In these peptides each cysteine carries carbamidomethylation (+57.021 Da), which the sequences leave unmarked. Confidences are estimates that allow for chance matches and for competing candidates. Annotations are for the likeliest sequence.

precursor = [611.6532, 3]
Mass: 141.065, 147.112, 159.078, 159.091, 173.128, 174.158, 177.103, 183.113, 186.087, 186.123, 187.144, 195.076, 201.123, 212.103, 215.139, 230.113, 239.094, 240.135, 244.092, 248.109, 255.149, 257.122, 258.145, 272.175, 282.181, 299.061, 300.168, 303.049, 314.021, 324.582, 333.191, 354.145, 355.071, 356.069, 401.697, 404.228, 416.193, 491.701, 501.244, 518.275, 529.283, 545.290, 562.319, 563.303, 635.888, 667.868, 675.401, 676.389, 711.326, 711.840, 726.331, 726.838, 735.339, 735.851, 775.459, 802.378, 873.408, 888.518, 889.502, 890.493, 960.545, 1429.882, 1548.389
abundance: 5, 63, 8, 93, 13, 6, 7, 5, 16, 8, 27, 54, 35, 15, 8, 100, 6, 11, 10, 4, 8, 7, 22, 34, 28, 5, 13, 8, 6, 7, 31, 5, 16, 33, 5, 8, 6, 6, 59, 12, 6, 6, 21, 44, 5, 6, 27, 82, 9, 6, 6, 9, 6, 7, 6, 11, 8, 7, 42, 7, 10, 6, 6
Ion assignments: 147.112 -> y1 +K | 563.303 -> y5 | 676.389 -> y6 +L | 775.459 -> y7 +V | 889.502 -> y8 +N | 960.545 -> y9 +A | 201.123 -> b2 +IS | 802.378 -> b8 | 873.408 -> b9 +A | 258.145 -> y2-H2O | 545.290 -> y5-H2O | 183.113 -> b2-H2O | 282.181 -> b3-H2O | 173.128 -> a2 | 244.092 -> internal-GGE
What it could be:
1) ISVMGGEQAANVLSTVQ[Deamidated]K (prob. 85%)
Mods: deamidation on Q17; Chemical formula: C77H133N21O28S; Theoretical neutral mass: 1831.9350 Da; Mass error: +1.5 ppm; Backbone bonds with an ion: 8 of 17; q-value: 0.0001; Taxon: Caenorhabditis elegans; Precursor neutral mass: 1831.938 Da; Order not fixed by the main ion series: I1-S2, V3-Q8, S14-Q17

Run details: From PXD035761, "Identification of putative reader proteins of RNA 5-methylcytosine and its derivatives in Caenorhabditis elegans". Source organism: Caenorhabditis elegans. Conditions of this sample: material: whole worm lysate, RNA bait pulldown; time: gravid adult; medium: NGM plates with E. coli HB101. Cleavage enzyme: trypsin. The mass spectrometer used for acquisition was Q Exactive. Where isotope peaks gave a fragment's charge, it was converted to its singly charged m/z.